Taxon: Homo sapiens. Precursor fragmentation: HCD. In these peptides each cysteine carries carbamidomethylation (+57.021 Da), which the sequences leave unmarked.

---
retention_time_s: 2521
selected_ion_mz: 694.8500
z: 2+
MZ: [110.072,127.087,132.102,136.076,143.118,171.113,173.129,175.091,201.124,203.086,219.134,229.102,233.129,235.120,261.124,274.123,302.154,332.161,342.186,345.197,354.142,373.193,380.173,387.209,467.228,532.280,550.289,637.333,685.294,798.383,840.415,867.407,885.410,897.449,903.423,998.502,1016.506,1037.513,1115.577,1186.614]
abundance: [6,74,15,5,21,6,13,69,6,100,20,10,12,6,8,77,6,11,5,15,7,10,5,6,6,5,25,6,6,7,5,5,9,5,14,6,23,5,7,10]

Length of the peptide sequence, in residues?
The peptide is 13 residues long.

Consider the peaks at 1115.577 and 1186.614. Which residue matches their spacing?
Measured gap 71.037 versus residue mass 71.037: a match to alanine (A).

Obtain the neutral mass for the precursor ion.
M = (m/z − 1.00728) × 2 = 1387.685 Da.

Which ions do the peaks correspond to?
y1 132.102
y2 219.134
y5 550.289
y8 903.423
y9 1016.506
y10 1115.577
y11 1186.614
b2 203.086
b3 274.123
b4 373.193
y2-18 201.124
y5-18 532.280
y8-18 885.410
y9-18 998.502
a2 175.091
a4 345.197
int(AV-28) 143.118
int(AV) 171.113
int(PY-28) 233.129
int(HP) 235.120
int(PY) 261.124
int(MAV) 302.154
int(PYA) 332.161
int(TDH) 354.142
int(LTDH) 467.228
Imm-H 110.072
Imm-Y 136.076

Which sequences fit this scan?
* AMAVLTDHPYASL (prob. 0.99)